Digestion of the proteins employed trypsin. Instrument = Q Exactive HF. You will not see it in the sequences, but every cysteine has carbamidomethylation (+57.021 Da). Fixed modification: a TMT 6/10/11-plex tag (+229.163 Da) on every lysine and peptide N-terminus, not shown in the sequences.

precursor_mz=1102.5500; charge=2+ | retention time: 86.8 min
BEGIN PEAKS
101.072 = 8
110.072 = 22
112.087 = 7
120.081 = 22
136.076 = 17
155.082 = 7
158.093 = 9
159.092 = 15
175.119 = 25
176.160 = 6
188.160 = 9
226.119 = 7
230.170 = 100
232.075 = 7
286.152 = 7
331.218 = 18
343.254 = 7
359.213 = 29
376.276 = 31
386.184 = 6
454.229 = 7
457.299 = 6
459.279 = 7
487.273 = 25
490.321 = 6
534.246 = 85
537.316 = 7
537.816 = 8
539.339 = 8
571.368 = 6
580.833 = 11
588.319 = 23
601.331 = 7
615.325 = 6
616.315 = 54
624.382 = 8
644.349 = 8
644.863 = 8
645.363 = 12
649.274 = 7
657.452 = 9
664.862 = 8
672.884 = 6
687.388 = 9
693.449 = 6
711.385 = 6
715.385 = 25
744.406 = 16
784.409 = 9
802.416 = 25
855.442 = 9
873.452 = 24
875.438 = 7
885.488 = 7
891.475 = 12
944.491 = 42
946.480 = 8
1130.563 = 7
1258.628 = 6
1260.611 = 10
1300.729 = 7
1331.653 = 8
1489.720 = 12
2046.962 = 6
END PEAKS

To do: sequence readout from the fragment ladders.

The precursor ion (m/z 1102.5500, charge 2+) has a neutral mass of 2203.085 Da.

With water plus a proton (19.018) as the starting point, the y ladder from the C-terminus reads:
y1 175.119: +156.101 = R
y? 534.246: +359.127 = a gap, left open
y? 649.274: +115.028 = D
y? 875.438: +226.164 = a mass that would fit L/I + L/I
y? 946.480: +71.042 = A
y? 1260.611: +314.131 = a gap, perhaps Q + W
y? 1331.653: +71.042 = A
y? 1489.720: +158.067 = a gap, perhaps A + S, or G + T
Remaining mass between the last y ion and MH+: 714.37 = a gap, left open

Start at 1.007 (a proton) and follow the b series from the N-terminus:
b1 359.213: +358.206 = E with the terminal +229.16
b2 487.273: +128.060 = Q
b3 616.315: +129.042 = E
b4 715.385: +99.070 = V
b5 802.416: +87.031 = S
b6 873.452: +71.036 = A
b7 944.491: +71.039 = A
b8 1130.563: +186.072 = W
b9 1258.628: +128.065 = Q

These steps get as far as EQEVSAAWQA[226.164]D[359.127]R, leaving the gaps open.

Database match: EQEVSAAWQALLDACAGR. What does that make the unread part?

226.164 Da is LL, whose residues add up to 226.168.
359.127 Da is AC(cam)AG, whose residues add up to 359.126.
Total: 2203.089 Da calculated, 2203.085 Da from the precursor.

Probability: 0.90
Peaks accounted for: 101.072 imm Q; 112.087 imm R-NH3; 158.093 y1-NH3; 159.092 imm W; 175.119 y1; 230.170 intact tag; 232.075 int AC; 286.152 y3-NH3; 331.218 a1; 359.213 b1; 386.184 int AWQ; 459.279 a2; 487.273 b2; 534.246 y5; 588.319 a3; 616.315 b3; 649.274 y6; 687.388 a4; 715.385 b4; 784.409 b5-H2O; 802.416 b5; 855.442 b6-H2O; 873.452 b6; 875.438 y8; 944.491 b7; 946.480 y9; 1130.563 b8; 1258.628 b9; 1260.611 y11; 1331.653 y12; 1489.720 y14